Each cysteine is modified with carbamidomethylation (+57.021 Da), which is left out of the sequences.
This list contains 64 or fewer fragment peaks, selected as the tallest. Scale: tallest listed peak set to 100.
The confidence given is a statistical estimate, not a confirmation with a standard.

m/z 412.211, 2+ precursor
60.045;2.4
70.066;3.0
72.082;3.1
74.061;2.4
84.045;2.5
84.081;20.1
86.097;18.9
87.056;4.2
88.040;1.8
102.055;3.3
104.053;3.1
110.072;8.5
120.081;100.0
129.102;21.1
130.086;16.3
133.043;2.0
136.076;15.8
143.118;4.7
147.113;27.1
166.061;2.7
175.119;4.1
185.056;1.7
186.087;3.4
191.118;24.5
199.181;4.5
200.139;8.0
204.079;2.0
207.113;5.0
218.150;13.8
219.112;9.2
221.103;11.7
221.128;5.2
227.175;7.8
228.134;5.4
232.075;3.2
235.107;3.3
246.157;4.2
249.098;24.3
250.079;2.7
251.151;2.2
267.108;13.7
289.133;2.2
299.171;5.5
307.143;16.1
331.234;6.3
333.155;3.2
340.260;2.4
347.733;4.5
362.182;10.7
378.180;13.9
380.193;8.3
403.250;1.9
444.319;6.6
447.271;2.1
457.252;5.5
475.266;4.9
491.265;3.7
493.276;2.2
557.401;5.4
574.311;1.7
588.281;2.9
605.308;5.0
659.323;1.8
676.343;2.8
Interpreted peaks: {"y1": 147.113, "y2": 307.143, "y3": 378.180, "y4": 491.265, "y5": 605.308, "y6": 676.343, "b2": 219.112, "b3": 333.155, "y1-H2O": 129.102, "y1-NH3": 130.086, "y2-H2O": 289.133, "y5-NH3": 588.281, "y6-NH3": 659.323, "a2": 191.118, "internal-AN": 186.087, "internal-NI-CO": 200.139, "internal-AC-CO": 204.079, "internal-NI": 228.134, "internal-AC": 232.075, "internal-ANI": 299.171, "K-NH3 immonium": 84.081, "L/I immonium": 86.097, "N immonium": 87.056, "F immonium": 120.081, "C(cam) immonium": 133.043}
Ranking:
- FANIACK	99%
Intensity explained: 59%
Bonds covered: 6 of 6
Measured neutral mass: 822.407 Da
Order taken from the database: none
Further peaks fit a co-eluting peptide: EHILLAK, 2+, precursor 412.26. Ions: y2 218.150, b2 267.108, y3 331.234, b3 380.193, y4 444.319, b4 493.276, y5 557.401

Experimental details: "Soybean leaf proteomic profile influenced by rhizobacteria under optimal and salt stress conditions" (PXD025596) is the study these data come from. The specimen is from Glycine max. Protein cleavage by trypsin. The instrument was Q Exactive HF.